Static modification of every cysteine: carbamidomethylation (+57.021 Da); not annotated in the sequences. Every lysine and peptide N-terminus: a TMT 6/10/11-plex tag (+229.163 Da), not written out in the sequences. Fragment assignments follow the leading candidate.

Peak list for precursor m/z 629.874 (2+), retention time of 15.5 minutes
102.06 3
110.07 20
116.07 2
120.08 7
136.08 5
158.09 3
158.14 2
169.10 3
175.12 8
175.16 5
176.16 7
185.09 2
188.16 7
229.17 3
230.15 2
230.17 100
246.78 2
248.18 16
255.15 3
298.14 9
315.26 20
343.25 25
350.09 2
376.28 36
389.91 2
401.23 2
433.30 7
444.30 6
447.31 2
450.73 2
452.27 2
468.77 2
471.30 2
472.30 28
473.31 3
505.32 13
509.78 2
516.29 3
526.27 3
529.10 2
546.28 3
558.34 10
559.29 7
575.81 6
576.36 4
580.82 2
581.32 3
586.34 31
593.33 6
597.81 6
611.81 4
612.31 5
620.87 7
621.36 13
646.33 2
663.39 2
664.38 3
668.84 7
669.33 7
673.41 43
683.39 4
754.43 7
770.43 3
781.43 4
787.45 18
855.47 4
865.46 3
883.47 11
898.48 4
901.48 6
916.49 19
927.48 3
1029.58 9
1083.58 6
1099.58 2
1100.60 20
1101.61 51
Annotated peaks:
m/z 376.28: y1
m/z 505.32: y2
m/z 576.36: y3
m/z 673.41: y4
m/z 787.45: y5
m/z 916.49: y6
m/z 343.25: b1
m/z 472.30: b2
m/z 586.34: b3
m/z 683.39: b4
m/z 754.43: b5
m/z 883.47: b6
m/z 770.43: y5-NH3
m/z 898.48: y6-H2O
m/z 865.46: b6-H2O
m/z 315.26: a1
m/z 444.30: a2
m/z 558.34: a3
m/z 855.47: a6
m/z 620.87: parent-H2O²⁺
m/z 621.36: parent-NH3²⁺
m/z 169.10: int PA
m/z 298.14: int PAE
m/z 102.06: Imm-E
m/z 230.17: whole tag
Putative peptide: IENPAEK, near certain, 99%
Bond coverage: 6 of 6; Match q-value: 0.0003; Source protein: ETS transcription factor ELK4 (ELK4, A0A8V1A1Q6); Organism: Gallus gallus

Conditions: Organism(s): Gallus gallus. Experimental condition: strain: specific-pathogen-free chicken; material: bursa of Fabricius; fraction: 5. The enzyme used for digestion was trypsin. Acquired on Q Exactive Plus with HCD.